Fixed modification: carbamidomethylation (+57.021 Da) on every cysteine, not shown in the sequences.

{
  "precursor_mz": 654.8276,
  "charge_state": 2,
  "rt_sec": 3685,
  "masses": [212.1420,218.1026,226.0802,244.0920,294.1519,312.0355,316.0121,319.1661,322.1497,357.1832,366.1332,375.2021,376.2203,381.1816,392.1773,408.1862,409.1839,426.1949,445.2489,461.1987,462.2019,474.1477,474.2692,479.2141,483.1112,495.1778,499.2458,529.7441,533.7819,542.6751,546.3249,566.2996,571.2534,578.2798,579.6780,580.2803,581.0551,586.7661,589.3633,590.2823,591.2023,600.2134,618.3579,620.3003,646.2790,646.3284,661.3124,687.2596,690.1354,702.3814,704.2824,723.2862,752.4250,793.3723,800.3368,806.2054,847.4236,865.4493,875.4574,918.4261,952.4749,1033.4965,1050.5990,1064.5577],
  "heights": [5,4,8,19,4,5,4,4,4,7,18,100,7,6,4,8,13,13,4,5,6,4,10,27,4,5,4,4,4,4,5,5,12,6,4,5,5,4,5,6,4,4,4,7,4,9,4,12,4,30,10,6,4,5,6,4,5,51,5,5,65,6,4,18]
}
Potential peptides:
1. ENLSYDLVPMK, high, 99%
Calculated mass: 1307.6431 Da
Precursor mass error: -1.9 ppm
Share of listed intensity explained: 55%
Bonds covered: 6 of 10
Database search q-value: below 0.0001
Precursor neutral mass: 1307.641 Da
Fragment assignments:
226.0802 b_2-18
244.0920 b_2
357.1832 b_3
375.2021 y_3
392.1773 int. YDL
426.1949 b_4-18
474.2692 y_4
479.2141 int. LSYD
646.3284 prec-17^2
702.3814 y_6
704.2824 b_6-18
847.4236 y_7-18
865.4493 y_7
952.4749 y_8

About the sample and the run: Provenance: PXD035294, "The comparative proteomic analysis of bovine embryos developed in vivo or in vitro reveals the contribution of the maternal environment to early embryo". The sample analysed here came from Bos taurus. Experimental condition: material: pool of 4 embryos; time: 4-6 cell stage. The protein sample was treated with trypsin for digestion. Analysis was carried out on timsTOF.